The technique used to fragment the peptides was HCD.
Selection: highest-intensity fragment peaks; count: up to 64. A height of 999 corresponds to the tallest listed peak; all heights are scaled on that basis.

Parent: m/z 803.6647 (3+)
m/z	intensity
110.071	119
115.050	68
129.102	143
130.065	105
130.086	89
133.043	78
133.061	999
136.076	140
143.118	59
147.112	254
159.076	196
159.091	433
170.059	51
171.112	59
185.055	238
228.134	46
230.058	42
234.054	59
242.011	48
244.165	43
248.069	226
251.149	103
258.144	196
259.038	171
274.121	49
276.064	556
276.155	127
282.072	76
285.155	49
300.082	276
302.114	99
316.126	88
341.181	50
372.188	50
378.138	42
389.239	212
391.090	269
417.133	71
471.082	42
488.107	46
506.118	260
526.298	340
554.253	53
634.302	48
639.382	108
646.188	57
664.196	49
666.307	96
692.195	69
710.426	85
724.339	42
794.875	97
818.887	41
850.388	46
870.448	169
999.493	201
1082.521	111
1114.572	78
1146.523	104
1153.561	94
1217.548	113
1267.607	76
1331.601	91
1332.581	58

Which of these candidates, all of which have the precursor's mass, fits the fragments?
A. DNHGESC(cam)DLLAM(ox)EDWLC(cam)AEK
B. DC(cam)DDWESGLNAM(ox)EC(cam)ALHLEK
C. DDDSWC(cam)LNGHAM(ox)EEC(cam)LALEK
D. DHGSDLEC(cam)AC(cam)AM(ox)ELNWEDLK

DC(cam)DDWESGLNAM(ox)EC(cam)ALHLEK, labeled B.

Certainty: near certain, 99%
Peak annotations: 276.064 b2, 159.091 imm. W, 526.298 y4, 391.090 b3, 506.118 b4, 147.112 y1, 248.069 a2, 389.239 y3, 999.493 y8, 258.144 y2-H2O, 870.448 y7, 129.102 y1-H2O, 276.155 y2, 110.071 imm. H, 1082.521 y9-CH4SO, 639.382 y5, 1146.523 y9, 251.149 LH internal, 302.114 DW internal, 794.875 y14++, 666.307 y11++, 1153.561 y10-CH4SO, 1331.601 y11, 130.086 y1-NH3, 316.126 WE internal, 710.426 y6, 133.043 imm. C(cam), 1267.607 y11-CH4SO, 692.195 b5, 171.112 GL internal, 143.118 GL-CO internal, 372.188 SGLN internal, 285.155 GLN internal, 488.107 b4-H2O, 228.134 LN internal, 850.388 y15-H2O++